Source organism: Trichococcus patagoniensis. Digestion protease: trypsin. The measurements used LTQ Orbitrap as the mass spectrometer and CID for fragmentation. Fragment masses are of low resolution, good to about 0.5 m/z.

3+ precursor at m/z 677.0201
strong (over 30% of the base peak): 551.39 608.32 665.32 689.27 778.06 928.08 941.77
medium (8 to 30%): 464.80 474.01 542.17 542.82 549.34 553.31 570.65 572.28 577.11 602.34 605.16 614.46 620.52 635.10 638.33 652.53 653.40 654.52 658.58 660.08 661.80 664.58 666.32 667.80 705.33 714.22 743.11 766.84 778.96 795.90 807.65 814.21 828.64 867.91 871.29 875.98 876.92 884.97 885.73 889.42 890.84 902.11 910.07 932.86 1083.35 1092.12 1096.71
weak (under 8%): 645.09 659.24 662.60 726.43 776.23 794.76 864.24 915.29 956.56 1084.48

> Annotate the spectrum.
b17++ or y17++ = 941.77 | b8 = 928.08 | y10++ = 551.39 | b14++ = 778.06 | y6 = 689.27 | y11++ = 608.32 | b7 = 814.21 | b15++ = 828.64 | y4 = 474.01 | b13++ = 714.22 | b10++ = 570.65 | b8++ = 464.80 | y5 = 602.34 | y8 = 889.42 | y8-H2O = 871.29

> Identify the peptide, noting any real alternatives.
M[+15.9949]HTSVLENPDSISQTILK 99%

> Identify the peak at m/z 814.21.
m/z 814.21 represents b7, namely the first 7 residues (MHTSVLE), charge 1+.

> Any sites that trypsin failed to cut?
Zero missed sites.